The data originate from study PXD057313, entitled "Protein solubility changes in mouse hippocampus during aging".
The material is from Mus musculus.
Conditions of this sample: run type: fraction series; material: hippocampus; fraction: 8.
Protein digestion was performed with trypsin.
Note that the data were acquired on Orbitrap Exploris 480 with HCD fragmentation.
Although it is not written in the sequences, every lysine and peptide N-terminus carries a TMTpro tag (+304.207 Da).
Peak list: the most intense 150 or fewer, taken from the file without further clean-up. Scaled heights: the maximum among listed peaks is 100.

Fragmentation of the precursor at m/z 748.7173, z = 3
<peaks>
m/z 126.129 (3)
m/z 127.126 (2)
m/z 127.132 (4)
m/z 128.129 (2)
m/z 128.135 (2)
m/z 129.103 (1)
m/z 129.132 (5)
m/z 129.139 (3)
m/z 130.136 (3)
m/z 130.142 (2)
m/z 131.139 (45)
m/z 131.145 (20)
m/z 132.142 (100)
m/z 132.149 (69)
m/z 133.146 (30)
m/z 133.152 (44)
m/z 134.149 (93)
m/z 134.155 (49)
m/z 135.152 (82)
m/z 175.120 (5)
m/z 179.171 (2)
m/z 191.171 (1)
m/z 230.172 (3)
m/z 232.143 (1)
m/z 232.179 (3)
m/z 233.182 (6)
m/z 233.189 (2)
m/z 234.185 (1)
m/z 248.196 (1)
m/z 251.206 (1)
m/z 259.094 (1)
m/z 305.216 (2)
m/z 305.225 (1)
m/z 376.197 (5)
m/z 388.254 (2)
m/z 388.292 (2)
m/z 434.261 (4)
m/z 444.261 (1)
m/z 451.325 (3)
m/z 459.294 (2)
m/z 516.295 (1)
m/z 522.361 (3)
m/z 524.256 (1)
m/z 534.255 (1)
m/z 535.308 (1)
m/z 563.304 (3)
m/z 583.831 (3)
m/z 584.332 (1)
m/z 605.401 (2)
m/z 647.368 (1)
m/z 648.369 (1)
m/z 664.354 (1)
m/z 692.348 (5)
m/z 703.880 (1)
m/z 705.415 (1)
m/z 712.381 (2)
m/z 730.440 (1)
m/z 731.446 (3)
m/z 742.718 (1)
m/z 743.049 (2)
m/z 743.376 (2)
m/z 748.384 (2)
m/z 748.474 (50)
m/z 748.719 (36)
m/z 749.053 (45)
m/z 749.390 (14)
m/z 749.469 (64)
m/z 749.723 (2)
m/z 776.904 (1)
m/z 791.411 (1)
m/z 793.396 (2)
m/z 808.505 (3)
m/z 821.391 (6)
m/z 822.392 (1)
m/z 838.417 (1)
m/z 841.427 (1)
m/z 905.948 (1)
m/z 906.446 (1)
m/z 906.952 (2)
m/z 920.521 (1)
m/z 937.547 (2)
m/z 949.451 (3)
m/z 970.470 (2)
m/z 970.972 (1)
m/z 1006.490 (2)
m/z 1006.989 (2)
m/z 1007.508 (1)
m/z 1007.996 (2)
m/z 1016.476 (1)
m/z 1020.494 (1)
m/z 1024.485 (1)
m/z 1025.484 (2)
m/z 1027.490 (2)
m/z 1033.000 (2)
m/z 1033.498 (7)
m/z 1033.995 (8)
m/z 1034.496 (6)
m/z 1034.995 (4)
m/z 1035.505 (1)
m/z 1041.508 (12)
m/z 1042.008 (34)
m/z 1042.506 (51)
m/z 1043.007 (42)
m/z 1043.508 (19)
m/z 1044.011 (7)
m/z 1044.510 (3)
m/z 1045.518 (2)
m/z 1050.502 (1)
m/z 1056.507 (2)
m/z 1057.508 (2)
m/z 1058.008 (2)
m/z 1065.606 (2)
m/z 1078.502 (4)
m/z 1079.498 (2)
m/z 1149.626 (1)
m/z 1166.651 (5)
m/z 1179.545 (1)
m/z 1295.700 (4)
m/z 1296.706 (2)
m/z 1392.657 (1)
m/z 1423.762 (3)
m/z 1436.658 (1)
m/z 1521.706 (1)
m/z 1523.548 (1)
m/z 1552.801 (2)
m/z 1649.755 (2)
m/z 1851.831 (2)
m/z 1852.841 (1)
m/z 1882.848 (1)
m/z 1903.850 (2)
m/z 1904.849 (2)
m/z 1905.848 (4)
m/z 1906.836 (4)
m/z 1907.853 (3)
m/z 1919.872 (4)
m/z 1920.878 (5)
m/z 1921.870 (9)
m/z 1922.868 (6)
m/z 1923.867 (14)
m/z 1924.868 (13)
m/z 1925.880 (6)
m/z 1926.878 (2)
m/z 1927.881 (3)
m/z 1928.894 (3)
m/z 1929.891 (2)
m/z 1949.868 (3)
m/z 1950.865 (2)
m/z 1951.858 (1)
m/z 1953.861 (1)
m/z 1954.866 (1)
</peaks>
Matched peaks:
mz,ion
126.129,tag reporter
127.126,tag reporter
127.132,tag reporter
128.129,tag reporter
128.135,tag reporter
129.132,tag reporter
129.139,tag reporter
130.136,tag reporter
130.142,tag reporter
131.139,tag reporter
131.145,tag reporter
132.142,tag reporter
132.149,tag reporter
133.146,tag reporter
133.152,tag reporter
134.149,tag reporter
134.155,tag reporter
135.152,tag reporter
175.120,y(1)
232.143,y(2)
305.216,whole tag
376.197,y(4)
434.261,b(1)
535.308,a(2)
563.304,b(2)
583.831,y(8)^2
584.332,y(8)^2 isotope
664.354,a(3)
692.348,b(3)
712.381,y(10)^2
742.718,parent-H2O^3
743.049,parent-H2O^3 isotope
748.719,parent^3
749.053,parent^3 isotope
749.390,parent^3 2nd isotope
749.723,parent^3 3rd isotope
776.904,y(11)^2
793.396,a(4)
808.505,y(5)
821.391,b(4)
822.392,b(4) isotope
841.427,y(12)^2
905.948,y(13)^2
906.446,y(13)^2 isotope
906.952,y(13)^2 2nd isotope
920.521,y(6)-NH3
937.547,y(6)
949.451,b(5)
1050.502,a(6)
1065.606,y(7)
1078.502,b(6)
1079.498,b(6) isotope
1149.626,y(8)-NH3
1166.651,y(8)
1179.545,b(7)
1295.700,y(9)
1296.706,y(9) isotope
1423.762,y(10)
1436.658,b(9)
1552.801,y(11)
Best hit: EEEEQETQEKGSGR
Chance of being right: 0.99
Chemical formula: C79[13C]14H152N22[15N]4O37
Calculated monoisotopic mass: 2243.1163 Da
Mass error: +6.1 ppm
Source protein: Neurofilament medium polypeptide (Nefm, P08553)